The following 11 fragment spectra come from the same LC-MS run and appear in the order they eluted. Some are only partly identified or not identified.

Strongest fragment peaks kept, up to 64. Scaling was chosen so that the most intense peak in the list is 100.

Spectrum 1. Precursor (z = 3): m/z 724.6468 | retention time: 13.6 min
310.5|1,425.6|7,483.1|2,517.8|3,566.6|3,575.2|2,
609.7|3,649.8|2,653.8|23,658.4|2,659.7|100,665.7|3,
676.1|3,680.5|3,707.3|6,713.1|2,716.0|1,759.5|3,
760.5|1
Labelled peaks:
566.6	y7^2
658.4	y9-H3PO4^2
707.3	y9^2
759.5	b5
760.5	b5 13C
Candidates:
  (+229.16)-AQTNDS(+79.97)DS(+79.97)DTESK(+229.16)R [55%]
  (+229.16)-AQTNDS(+79.97)DSDTES(+79.97)K(+229.16)R [20%]
  (+229.16)-AQTNDS(+79.97)DSDT(+79.97)ESK(+229.16)R [5%]
  (+229.16)-AQTNDSDS(+79.97)DTES(+79.97)K(+229.16)R [5%]
Too few site-determining ions to place the modification firmly.
Protein: Chromodomain-helicase-DNA-binding protein 2 (CHD2, O14647)

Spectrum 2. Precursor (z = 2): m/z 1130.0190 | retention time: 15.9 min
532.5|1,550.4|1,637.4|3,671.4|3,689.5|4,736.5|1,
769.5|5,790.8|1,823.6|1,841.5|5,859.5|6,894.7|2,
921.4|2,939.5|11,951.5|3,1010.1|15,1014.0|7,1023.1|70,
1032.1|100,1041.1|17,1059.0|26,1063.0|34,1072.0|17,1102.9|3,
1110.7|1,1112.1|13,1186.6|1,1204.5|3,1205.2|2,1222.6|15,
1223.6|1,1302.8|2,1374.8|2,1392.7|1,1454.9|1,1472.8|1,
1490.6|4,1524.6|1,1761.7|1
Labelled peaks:
550.4	y3
637.4	y4
671.4	b4-H2O
689.5	b4
736.5	y5
859.5	b6-H3PO4
894.7	y7
939.5	b6-H2O
951.5	y8
1204.5	b8-NH3
1472.8	y13-H3PO4
1524.6	b13-H3PO4
Candidates:
  (+229.16)-TSRDTS(+79.97)PS(+79.97)SGSAVSSSK(+229.16) [25%]
  (+229.16)-TSRDTS(+79.97)PSS(+79.97)GSAVSSSK(+229.16) [20%]
  (+229.16)-TS(+79.97)RDTS(+79.97)PSSGSAVSSSK(+229.16) [20%]
  (+229.16)-TS(+79.97)RDTSPS(+79.97)SGSAVSSSK(+229.16) [5%]
Too few site-determining ions to place the modification firmly.

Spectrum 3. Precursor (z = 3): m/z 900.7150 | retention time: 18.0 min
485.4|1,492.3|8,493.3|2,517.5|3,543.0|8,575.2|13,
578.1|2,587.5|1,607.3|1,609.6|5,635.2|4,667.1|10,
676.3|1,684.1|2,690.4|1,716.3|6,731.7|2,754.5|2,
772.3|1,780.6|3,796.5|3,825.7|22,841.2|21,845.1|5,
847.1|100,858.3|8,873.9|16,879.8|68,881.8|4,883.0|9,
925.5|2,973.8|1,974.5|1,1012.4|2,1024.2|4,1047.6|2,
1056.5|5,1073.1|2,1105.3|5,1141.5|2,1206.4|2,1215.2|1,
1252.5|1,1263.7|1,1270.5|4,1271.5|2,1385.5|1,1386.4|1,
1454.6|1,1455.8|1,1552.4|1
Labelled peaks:
492.3	y4
493.3	y4 13C
517.5	b5^2
575.2	b6^2
609.6	b7-H3PO4^2
667.1	b8-H3PO4^2
780.6	b9^2
825.7	y13-NH3^2 or y13-H2O^2
845.1	b10^2
1012.4	y8
1105.3	b14^2
1270.5	y10
1271.5	y10 13C
1385.5	y11
1386.4	y11 13C
1454.6	y12-H3PO4
Candidates:
  (+229.16)-K(+229.16)M(+15.99)LGEDS(+79.97)DEEEEM(+15.99)DTSER [99%]
Mods: a TMT 6/10/11-plex tag on the N-terminus, a TMT 6/10/11-plex tag on K1, oxidation on M2, phosphorylation on S7 and oxidation on M13; Molecular formula: C98[13C]8H173N24[15N]2O49PS2; Share of listed intensity explained: 23%; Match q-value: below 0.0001; Protein: Kanadaptin (SLC4A1AP, Q9BWU0); Order taken from the database: K1-E5, E11-D14, T15-R18

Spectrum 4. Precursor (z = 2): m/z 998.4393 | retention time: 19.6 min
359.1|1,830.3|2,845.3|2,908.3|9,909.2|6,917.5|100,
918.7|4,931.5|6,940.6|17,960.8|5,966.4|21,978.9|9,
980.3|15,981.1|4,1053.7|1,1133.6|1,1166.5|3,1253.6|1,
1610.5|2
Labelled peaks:
359.1	b1
830.3	y8
845.3	y9-H3PO4
966.4	b6
1133.6	y12-H3PO4
1166.5	b8
1253.6	b9
Candidates:
  (+229.16)-EQMM(+15.99)NSSISSGSGS(+79.97)LR [25%]
  (+229.16)-EQMM(+15.99)NSSISSGS(+79.97)GSLR [25%]
  (+229.16)-EQMM(+15.99)NSSISS(+79.97)GSGSLR [20%]
  (+229.16)-EQM(+15.99)MNSSISSGSGS(+79.97)LR [20%]
Too few site-determining ions to place the modification firmly.
Protein: Disks large homolog 1 (DLG1, Q12959)

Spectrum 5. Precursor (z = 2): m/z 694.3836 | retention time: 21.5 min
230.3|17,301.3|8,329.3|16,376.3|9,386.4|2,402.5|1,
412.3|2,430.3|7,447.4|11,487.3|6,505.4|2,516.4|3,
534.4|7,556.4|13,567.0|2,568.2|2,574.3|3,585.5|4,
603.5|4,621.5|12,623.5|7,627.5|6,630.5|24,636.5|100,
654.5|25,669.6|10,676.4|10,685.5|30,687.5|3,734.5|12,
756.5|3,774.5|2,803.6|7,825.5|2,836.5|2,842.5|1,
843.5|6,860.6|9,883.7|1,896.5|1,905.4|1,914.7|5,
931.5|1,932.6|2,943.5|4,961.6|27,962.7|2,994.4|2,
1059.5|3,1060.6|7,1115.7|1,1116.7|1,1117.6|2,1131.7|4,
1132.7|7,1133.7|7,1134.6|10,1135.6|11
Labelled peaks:
301.3	a1
329.3	b1
376.3	y1
412.3	b2-H2O
447.4	y2
487.3	b3
516.4	y3-H2O
534.4	y3
556.4	b4-H3PO4
603.5	y4-H2O
621.5	y4
636.5	b4-H2O
654.5	b4
669.6	b5-H3PO4
685.5	precursor-H2O^2
734.5	y5
756.5	b6-H3PO4
803.6	y6-H3PO4
836.5	b6-H2O
843.5	b7-H3PO4
860.6	y7-H3PO4
914.7	b8-H3PO4
961.6	y8-H3PO4
962.7	y8-H3PO4 13C
1059.5	y8
Candidates:
  (+229.16)-VTGS(+79.97)LSSAK(+229.16) [90%]
Mods: a TMT 6/10/11-plex tag on the N-terminus, phosphorylation on S4 and a TMT 6/10/11-plex tag on K9; Molecular formula: C51[13C]8H105N12[15N]2O21P; Share of listed intensity explained: 68%; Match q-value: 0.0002; Protein: Flap endonuclease 1 (FEN1, P39748); Order taken from the database: T2-G3

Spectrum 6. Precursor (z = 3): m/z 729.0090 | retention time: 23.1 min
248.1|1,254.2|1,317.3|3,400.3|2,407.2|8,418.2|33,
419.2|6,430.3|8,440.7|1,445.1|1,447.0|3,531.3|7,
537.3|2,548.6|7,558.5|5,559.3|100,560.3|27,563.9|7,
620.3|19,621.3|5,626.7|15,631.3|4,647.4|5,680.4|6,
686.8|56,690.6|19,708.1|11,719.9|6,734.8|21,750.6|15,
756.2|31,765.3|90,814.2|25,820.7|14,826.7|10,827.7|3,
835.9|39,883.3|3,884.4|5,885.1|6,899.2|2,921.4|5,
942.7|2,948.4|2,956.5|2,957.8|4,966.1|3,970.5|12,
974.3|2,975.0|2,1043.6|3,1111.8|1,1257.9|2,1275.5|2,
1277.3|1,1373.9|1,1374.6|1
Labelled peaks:
317.3	b1
407.2	b5^2
418.2	y4
419.2	y4 13C
430.3	b2
531.3	a3
559.3	b3
560.3	b3 13C
620.3	y6
621.3	y6 13C
626.7	b9-H3PO4^2
686.8	y12^2
734.8	b11-H3PO4^2
765.3	y13^2
814.2	y14^2
826.7	b12^2
835.9	b13-H3PO4^2
884.4	b13^2
956.5	b15^2
1275.5	y12-H3PO4
Candidates:
  (+229.16)-SLEPRPWSS(+79.97)TDSDGSVR [40%]
  (+229.16)-SLEPRPWS(+79.97)STDSDGSVR [25%]
  (+229.16)-SLEPRPWSST(+79.97)DSDGSVR [25%]
Too few site-determining ions to place the modification firmly.
Protein: R3H domain-containing protein 2 (R3HDM2, Q9Y2K5)

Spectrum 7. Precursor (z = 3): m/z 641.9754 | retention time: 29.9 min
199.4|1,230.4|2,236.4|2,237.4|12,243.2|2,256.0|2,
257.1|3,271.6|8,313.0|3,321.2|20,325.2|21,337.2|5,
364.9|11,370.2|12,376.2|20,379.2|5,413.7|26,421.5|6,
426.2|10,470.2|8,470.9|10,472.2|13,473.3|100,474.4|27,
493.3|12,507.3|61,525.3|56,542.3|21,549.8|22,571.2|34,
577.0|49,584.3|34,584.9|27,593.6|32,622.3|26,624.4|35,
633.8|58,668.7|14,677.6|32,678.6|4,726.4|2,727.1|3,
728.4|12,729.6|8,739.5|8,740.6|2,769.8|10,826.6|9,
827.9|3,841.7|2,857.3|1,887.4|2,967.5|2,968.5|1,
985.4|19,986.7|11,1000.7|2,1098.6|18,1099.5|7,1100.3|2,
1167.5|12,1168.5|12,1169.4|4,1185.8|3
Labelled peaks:
237.4	y2^2
364.9	y5-H3PO4^2
370.2	y4^2
376.2	y1
413.7	y5^2
421.5	y6-H3PO4^2
470.2	y6^2
473.3	y2
474.4	y2 13C
493.3	b7^2
542.3	y3-H3PO4
549.8	b8^2
584.3	b9-H2O^2
593.6	b9^2
622.3	y3-H2O
633.8	b10-H2O^2
677.6	b11-H3PO4^2
727.1	y11-H3PO4^2
728.4	y5-H3PO4
739.5	y4
740.6	y4 13C
826.6	y5
887.4	b7-H3PO4
967.5	b7-H2O
968.5	b7-H2O 13C
985.4	b7
1098.6	b8
1099.5	b8 13C
1167.5	b9-H2O
Candidates:
  (+229.16)-SGS(+79.97)LDSELSVS(+79.97)PK(+229.16) [60%]
  (+229.16)-S(+79.97)GSLDSELSVS(+79.97)PK(+229.16) [20%]
  (+229.16)-SGSLDS(+79.97)ELSVS(+79.97)PK(+229.16) [15%]
Too few site-determining ions to place the modification firmly.
Protein: A-kinase anchor protein 13 (AKAP13, Q12802)

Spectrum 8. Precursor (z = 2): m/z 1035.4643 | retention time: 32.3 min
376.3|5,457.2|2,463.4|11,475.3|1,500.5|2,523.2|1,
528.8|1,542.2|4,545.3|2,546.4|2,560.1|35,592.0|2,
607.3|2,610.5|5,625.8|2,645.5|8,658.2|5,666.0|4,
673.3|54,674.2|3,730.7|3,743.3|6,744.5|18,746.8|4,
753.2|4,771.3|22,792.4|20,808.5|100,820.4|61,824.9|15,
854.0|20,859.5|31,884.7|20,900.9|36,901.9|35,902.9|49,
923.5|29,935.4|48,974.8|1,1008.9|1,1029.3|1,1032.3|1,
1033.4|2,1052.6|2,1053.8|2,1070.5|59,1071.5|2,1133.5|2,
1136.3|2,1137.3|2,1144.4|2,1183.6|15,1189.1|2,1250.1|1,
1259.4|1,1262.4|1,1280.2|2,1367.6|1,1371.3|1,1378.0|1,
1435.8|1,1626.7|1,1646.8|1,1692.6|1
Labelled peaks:
376.3	y1
792.4	b7
808.5	y4
854.0	y12-H2O^2
923.5	b8
1133.5	b10
Candidates:
  (+42.01)-MGDEMDAMIPEREM(+15.99)K(+229.16) [75%]
  (+42.01)-MGDEM(+15.99)DAMIPEREMK(+229.16) [10%]
  (+42.01)-MGDEMDAM(+15.99)IPEREMK(+229.16) [5%]
  (+42.01)-M(+15.99)GDEMDAMIPEREMK(+229.16) [5%]
Too few site-determining ions to place the modification firmly.
Protein: Nuclear pore complex protein Nup214 (NUP214, P35658)

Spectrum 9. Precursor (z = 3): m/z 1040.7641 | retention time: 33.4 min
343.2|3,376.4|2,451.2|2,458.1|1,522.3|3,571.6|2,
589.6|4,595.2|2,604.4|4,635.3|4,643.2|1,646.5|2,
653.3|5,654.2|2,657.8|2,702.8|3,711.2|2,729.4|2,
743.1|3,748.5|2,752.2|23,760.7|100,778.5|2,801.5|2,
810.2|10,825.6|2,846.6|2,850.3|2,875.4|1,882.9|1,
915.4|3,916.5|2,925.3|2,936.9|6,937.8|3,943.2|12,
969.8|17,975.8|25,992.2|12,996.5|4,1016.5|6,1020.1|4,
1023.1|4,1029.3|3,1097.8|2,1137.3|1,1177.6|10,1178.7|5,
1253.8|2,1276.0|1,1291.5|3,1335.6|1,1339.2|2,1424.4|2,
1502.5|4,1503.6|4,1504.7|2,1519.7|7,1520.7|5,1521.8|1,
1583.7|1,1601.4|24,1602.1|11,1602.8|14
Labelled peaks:
522.3	y4
635.3	y5
646.5	y12^2
760.7	y14^2
810.2	y15^2
850.3	b12^2
915.4	b13^2
1177.6	y11
1178.7	y11 13C
1502.5	b10
1503.6	b11-H3PO4
1504.7	b11-H3PO4 13C
1519.7	y14
1520.7	y14 13C
1601.4	b11
Candidates:
  (+229.16)-S(+79.97)DSTNS(+79.97)EDNYVPMNPGSSTLLAM(+15.99)ER [30%]
  (+229.16)-SDS(+79.97)TNS(+79.97)EDNYVPMNPGSSTLLAM(+15.99)ER [30%]
  (+229.16)-S(+79.97)DS(+79.97)TNSEDNYVPMNPGSSTLLAM(+15.99)ER [20%]
  (+229.16)-SDST(+79.97)NS(+79.97)EDNYVPMNPGSSTLLAM(+15.99)ER [10%]
Too few site-determining ions to place the modification firmly.
Protein: GRB2-associated-binding protein 2 (GAB2, Q9UQC2)

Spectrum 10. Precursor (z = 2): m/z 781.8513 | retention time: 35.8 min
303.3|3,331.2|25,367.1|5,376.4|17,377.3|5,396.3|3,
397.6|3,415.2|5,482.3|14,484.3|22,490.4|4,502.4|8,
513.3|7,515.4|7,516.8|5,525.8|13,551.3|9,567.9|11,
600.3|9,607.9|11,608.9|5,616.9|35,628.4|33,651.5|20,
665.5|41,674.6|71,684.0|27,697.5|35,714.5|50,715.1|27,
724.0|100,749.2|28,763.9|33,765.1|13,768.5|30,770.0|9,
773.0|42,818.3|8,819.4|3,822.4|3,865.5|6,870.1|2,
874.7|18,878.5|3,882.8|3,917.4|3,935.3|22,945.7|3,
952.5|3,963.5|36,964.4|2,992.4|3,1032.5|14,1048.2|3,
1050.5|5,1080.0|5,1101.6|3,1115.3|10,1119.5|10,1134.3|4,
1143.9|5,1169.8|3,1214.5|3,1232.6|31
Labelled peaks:
303.3	a1
331.2	b1
415.2	y4-H3PO4
502.4	y5-H3PO4
513.3	y4
515.4	b3
600.3	y5
628.4	b4
697.5	b5-H3PO4
768.5	y7
773.0	precursor-H2O^2
865.5	b7-H3PO4
917.4	y8-H2O
935.3	y8
952.5	b8-H3PO4
963.5	b7
964.4	b7 13C
1032.5	b8-H2O
1050.5	b8
1119.5	b9-H3PO4
1214.5	y11-H2O
1232.6	y11
Candidates:
  (+229.16)-TPSLS(+79.97)PASS(+79.97)LDV [98%]
Mods: a TMT 6/10/11-plex tag on the N-terminus, phosphorylation on S5 and phosphorylation on S9; Molecular formula: C58[13C]4H106N13[15N]O28P2; Share of listed intensity explained: 34%; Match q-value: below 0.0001; Protein: Echinoderm microtubule-associated protein-like 3 (EML3, Q32P44); Order taken from the database: P2-S3, P6-A7, S9-V12

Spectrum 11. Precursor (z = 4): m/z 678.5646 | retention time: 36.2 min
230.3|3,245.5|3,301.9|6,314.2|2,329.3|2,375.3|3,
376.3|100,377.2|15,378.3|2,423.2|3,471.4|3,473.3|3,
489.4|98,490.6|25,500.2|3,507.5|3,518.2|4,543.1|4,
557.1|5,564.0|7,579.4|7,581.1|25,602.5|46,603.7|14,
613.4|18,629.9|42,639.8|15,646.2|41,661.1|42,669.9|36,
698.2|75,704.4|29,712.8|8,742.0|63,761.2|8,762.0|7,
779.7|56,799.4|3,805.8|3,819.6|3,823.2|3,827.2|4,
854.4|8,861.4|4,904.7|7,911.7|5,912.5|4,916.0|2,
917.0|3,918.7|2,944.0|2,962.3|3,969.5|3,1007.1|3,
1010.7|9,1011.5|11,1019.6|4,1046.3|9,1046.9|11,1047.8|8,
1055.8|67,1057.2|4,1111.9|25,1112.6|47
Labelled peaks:
376.3	y1
377.2	y1 13C
471.4	y2-H2O
489.4	y2
490.6	y2 13C
602.5	y3
603.7	y3 13C
761.2	b11^2
854.4	b12^2
969.5	b14^2
1011.5	b7
1046.3	b16-H2O^2
1055.8	b16^2 or y15^2
1111.9	b17^2
Candidates:
  (+229.16)-RGTGQS(+79.97)DDS(+79.97)DIWDDTALIK(+229.16) [35%]
  (+229.16)-RGT(+79.97)GQS(+79.97)DDSDIWDDTALIK(+229.16) [35%]
  (+229.16)-RGT(+79.97)GQSDDS(+79.97)DIWDDTALIK(+229.16) [20%]
Too few site-determining ions to place the modification firmly.
Protein: Survival motor neuron protein (SMN1, Q16637)

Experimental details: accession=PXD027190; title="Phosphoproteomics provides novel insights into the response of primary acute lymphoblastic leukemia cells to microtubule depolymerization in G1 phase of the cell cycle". Biological source: Homo sapiens. The study asks which protein expression and phosphorylation changes follow microtubule depolymerization by vincristine in G1-phase primary acute lymphoblastic leukemia cells. Elutriated G1 cells were treated with vehicle or vincristine for 12 h, with or without palbociclib pretreatment to block death induction, in biological triplicate and measured by TMT-multiplexed phosphoproteomics and total proteomics. Experimental condition: strain: ALL-5 primary acute lymphoblastic leukemia cells; material: cells (G1 phase, elutriated); health: acute lymphoblastic leukemia; medium: Iscove's Modified Dulbecco's Medium with supplements; extract: phosphopeptide enriched (TiO2 and Fe-NTA). The digesting enzyme was trypsin. The spectra were recorded on Orbitrap Fusion Lumos. The fragment scans are low resolution (about ±0.5 m/z).